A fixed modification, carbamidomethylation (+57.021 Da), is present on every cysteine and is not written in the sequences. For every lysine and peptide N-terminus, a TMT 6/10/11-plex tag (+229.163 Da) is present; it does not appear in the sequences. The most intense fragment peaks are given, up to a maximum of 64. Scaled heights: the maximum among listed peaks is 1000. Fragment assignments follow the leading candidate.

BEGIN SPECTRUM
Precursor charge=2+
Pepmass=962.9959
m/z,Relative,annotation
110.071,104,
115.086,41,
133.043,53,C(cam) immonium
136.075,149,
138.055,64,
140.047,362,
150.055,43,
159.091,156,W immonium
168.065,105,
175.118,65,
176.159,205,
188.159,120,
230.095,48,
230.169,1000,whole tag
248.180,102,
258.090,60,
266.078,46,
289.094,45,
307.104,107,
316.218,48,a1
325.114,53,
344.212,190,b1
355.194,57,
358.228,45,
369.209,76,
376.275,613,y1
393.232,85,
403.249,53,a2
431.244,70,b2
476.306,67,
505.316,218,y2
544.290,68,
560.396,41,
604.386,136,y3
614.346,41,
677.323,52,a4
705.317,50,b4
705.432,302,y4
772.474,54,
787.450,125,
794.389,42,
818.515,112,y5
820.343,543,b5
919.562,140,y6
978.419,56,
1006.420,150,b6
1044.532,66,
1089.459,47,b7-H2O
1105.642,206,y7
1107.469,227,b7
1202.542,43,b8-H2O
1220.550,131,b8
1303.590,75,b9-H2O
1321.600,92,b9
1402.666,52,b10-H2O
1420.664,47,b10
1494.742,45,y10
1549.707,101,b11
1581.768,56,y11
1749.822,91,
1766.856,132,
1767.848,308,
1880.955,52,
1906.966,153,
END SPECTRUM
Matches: {"NSNCDWTITVEK": "firm, 99%"}
Mods: only the fixed ones
Elemental formula: C77[13C]8H135N19[15N]2O27S
Precursor mass error: +0.3 ppm
Order not shown by the fragments: N3-C4

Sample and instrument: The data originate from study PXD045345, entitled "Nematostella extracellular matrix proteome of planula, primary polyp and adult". The sample comes from Nematostella vectensis. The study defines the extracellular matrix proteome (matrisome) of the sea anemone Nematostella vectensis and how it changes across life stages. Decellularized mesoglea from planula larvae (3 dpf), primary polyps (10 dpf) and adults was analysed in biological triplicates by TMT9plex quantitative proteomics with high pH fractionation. Recorded for this sample: material: decellularized mesoglea (extracellular matrix). Peptides were generated by digestion with trypsin. MS/MS acquired on Q Exactive.